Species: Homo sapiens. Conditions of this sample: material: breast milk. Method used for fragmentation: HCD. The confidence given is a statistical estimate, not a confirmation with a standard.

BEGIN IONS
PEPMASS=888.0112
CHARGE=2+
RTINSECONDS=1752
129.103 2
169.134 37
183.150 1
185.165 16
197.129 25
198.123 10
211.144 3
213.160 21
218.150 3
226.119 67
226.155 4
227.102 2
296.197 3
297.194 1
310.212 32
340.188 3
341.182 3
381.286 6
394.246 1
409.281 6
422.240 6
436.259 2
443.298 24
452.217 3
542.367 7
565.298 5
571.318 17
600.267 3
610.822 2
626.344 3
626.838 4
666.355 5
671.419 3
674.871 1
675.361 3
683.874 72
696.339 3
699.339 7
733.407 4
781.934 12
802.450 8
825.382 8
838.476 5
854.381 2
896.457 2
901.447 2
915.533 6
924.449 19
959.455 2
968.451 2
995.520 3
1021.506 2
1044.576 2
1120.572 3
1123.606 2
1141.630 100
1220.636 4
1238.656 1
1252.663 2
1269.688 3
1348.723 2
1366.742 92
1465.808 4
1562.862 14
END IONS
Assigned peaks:
m/z 218.15: y2 +AK
m/z 443.30: y4 +PK
m/z 542.37: y5 +V
m/z 802.45: y7 +ME
m/z 915.53: y8 +I
m/z 1044.58: y9 +E
m/z 1141.63: y10 +P
m/z 571.32: y10++
m/z 1269.69: y11 +Q
m/z 1366.74: y12 +P
m/z 683.87: y12++
m/z 1465.81: y13 +V
m/z 733.41: y13++
m/z 1562.86: y14 +P
m/z 781.93: y14++
m/z 838.48: y15++ +L
m/z 213.16: b2 +VL
m/z 310.21: b3 +P
m/z 409.28: b4 +V
m/z 129.10: y1-H2O
m/z 1252.66: y11-NH3
m/z 626.34: y11-H2O++
m/z 626.84: y11-NH3++
m/z 1348.72: y12-H2O
m/z 674.87: y12-H2O++
m/z 675.36: y12-NH3++
m/z 185.17: a2
m/z 381.29: a4
m/z 169.13: internal-PV-CO
m/z 183.15: internal-LP-CO
m/z 197.13: internal-PV
m/z 198.12: internal-PQ-CO
m/z 211.14: internal-LP
m/z 226.12: internal-PQ
m/z 226.16: internal-PK
m/z 227.10: internal-PE
m/z 297.19: internal-PKA
m/z 340.19: internal-PEI
m/z 422.24: internal-PVPQ
m/z 452.22: internal-PQPE
m/z 565.30: internal-PQPEI
m/z 600.27: internal-PEIME
m/z 696.34: internal-PQPEIM
m/z 699.34: internal-PEIMEV
Potential peptides:
- VLPVPQPEIMEVPKAK (99%)
Modified residues: none
Monoisotopic mass: 1774.0063 Da
Matched intensity: 90%
Protein: Beta-casein (CSN2, P05814)
Measured neutral mass: 1774.008 Da
Stretches of unproven order: M10-E11, P13-K14, A15-K16